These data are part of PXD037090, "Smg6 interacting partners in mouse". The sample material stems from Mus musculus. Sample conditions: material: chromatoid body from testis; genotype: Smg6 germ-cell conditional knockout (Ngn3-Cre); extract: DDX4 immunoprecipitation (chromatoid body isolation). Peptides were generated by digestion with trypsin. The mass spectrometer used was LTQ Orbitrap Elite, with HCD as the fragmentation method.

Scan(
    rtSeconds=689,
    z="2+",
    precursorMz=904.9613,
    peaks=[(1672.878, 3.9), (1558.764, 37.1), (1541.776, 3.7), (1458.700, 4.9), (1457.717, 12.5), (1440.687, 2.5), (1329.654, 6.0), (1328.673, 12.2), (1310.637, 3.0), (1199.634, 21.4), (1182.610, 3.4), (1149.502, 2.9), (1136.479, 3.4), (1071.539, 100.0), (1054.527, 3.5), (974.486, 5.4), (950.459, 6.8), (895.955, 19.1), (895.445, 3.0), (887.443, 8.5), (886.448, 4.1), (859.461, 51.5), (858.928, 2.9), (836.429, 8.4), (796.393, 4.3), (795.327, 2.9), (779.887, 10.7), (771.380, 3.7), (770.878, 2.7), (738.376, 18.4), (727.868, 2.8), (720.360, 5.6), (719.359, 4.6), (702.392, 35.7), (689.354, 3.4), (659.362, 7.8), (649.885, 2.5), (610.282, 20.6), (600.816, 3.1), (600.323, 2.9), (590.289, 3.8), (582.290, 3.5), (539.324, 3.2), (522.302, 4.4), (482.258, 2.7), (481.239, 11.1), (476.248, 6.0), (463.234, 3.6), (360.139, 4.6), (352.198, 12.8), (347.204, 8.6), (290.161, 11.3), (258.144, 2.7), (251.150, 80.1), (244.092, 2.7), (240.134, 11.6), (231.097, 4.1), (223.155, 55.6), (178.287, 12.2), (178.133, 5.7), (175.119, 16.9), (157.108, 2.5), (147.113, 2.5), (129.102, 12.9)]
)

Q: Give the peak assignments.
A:
  1071.539 y10
  251.150 b2
  223.155 a2
  859.461 y8
  1558.764 y14
  1199.634 y11
  610.282 b5
  895.955 p-H2O 2+
  738.376 b6
  175.119 y1
  352.198 b3
  1457.717 y13
  1328.673 y12
  240.134 int EK-H2O
  481.239 b4
  779.887 y14 2+
  347.204 y3
  836.429 y15 2+
  950.459 b8
  476.248 y4
  720.360 b6-H2O
  974.486 y9
  360.139 int TEE
  231.097 int TE
  590.289 y5
  771.380 y14-NH3 2+
  463.234 b4-H2O
  582.290 a5
  1054.527 y10-NH3
  689.354 y6
  1182.610 y11-NH3
  600.323 y11 2+
  244.092 int NE
  482.258 int PDGLV
  258.144 int EK
  770.878 y14-H2O 2+
  157.108 y1-H2O
  1440.687 y13-NH3

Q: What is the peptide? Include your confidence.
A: HLTEEKPDGLVNEATR (confidence 0.99)

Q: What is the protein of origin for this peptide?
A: Zinc-regulated GTPase metalloprotein activator 1 (Zng1, Q8VEH6), residues 175 to 190.

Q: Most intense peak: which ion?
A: m/z 1071.539 is assigned as y10, that is, the last 10 residues (PDGLVNEATR), charge 1+.

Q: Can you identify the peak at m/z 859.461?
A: m/z 859.461 corresponds to y8, i.e. the last 8 residues (GLVNEATR), charge 1+.